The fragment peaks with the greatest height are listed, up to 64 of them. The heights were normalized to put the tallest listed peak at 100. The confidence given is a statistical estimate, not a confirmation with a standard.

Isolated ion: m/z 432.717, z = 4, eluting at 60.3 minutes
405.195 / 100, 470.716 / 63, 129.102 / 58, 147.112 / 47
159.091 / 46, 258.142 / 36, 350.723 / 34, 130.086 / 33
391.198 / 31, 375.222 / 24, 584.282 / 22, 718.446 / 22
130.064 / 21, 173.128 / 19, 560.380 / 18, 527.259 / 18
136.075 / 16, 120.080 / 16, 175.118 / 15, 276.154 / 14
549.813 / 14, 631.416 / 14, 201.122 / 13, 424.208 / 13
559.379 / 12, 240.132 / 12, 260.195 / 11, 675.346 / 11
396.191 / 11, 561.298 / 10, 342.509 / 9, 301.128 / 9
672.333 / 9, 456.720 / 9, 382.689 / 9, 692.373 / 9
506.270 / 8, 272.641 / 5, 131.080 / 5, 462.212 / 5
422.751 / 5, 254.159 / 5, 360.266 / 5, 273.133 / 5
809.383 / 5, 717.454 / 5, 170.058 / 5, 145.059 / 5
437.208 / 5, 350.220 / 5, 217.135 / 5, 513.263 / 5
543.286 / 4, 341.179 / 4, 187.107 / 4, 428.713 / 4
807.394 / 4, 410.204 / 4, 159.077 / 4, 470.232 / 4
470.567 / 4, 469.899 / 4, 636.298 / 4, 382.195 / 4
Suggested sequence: RKEQ(+0.98)EHMINWVEK
Assignment confidence: 0.98
Next best: none
PTMs: deamidation on Q4; Formula: C75H118N22O23S; Matched intensity: 56%; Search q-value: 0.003; Protein: ATP synthase peripheral stalk subunit b, mitochondrial (ATP5PB, P24539); Protein positions: 209-221; Taxon: Homo sapiens; Measured neutral mass: 1726.839 Da
Ion assignments: 129.102 is y1-H2O+, 130.086 is y1-NH3+, 147.112 is y1+, 159.091 is imm. W, 258.142 is y2-H2O+, 272.641 is y4-NH3++, 273.133 is internal NW-CO, 276.154 is y2+, 301.128 is internal NW, 375.222 is y3+, 396.191 is b6-H2O++, 405.195 is b6++, 462.212 is b7-NH3++, 470.716 is b7++, 527.259 is b8++, 543.286 is b4+, 561.298 is y4+, 584.282 is b9++, 672.333 is b5+, 675.346 is y5+, 809.383 is b6+

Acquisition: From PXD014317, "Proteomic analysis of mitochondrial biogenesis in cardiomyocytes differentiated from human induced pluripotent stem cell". Species listed for the study: Homo sapiens and Mus musculus. Sample details: material: iPSC-derived cardiomyocytes; time: day 115 of differentiation; extract: mitochondria-enriched protein extract. Proteins were cut into peptides with trypsin. The peptides were measured on Q Exactive.